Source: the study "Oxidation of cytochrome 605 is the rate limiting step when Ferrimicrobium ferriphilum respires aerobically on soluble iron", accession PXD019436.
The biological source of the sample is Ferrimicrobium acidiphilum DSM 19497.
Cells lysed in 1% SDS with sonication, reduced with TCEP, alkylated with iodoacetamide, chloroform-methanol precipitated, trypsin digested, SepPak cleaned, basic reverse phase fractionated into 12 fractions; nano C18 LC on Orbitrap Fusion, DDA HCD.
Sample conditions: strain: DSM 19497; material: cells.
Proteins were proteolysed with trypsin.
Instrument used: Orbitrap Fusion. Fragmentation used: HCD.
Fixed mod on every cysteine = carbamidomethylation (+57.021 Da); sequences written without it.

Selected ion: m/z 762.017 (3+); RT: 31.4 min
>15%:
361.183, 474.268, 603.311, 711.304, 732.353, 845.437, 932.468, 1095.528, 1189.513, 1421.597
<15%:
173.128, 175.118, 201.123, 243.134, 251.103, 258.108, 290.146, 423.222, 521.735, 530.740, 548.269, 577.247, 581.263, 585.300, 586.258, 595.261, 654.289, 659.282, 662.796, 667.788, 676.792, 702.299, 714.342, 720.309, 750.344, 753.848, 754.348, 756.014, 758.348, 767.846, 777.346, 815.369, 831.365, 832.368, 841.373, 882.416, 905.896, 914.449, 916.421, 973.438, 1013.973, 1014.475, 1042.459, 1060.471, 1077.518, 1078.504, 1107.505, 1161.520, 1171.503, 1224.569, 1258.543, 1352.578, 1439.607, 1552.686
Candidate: AGETYHVGTGSEYSIEEIADR 99%
Modifications: none | Elemental formula: C97H146N26O38 | Matched intensity: 93% | Bond coverage: 17 of 20 | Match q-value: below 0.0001 | Protein match: dTDP-glucose 4,6-dehydratase (rffG1, A0A0D8FY04) | Protein positions: 236-256 | Taxon: Ferrimicrobium acidiphilum
Annotation: 173.128 is int SI-CO | 175.118 is y1+ | 201.123 is int SI | 243.134 is int IE | 251.103 is int YS | 258.108 is b3+ | 290.146 is y2+ | 361.183 is y3+ | 423.222 is y7++ | 474.268 is y4+ | 521.735 is b11-H2O++ | 530.740 is b11++ | 548.269 is y9++ | 585.300 is y5-H2O+ | 586.258 is b12-H2O++ | 595.261 is b12++ | 603.311 is y5+ | 659.282 is b6+ | 667.788 is b13-H2O++ | 676.792 is b13++ | 711.304 is b14-H2O++ | 714.342 is y6-H2O+ | 720.309 is b14++ | 732.353 is y6+ | 756.014 is prec-H2O+++ | 758.348 is b7+ | 767.846 is b15-H2O++ | 815.369 is b8+ | 832.368 is b16-H2O++ | 841.373 is b16++ | 845.437 is y7+ | 905.896 is b17++ | 916.421 is b9+ | 932.468 is y8+ | 973.438 is b10+ | 1013.973 is y18++ | 1014.475 is y18++ M+1 | 1042.459 is b11-H2O+ | 1060.471 is b11+ | 1077.518 is y9-H2O+ | 1078.504 is y19++ | 1095.528 is y9+ | 1161.520 is a12+ | 1171.503 is b12-H2O+ | 1189.513 is b12+ | 1224.569 is y10+ | 1352.578 is b13+ | 1421.597 is b14-H2O+ | 1439.607 is b14+ | 1552.686 is b15+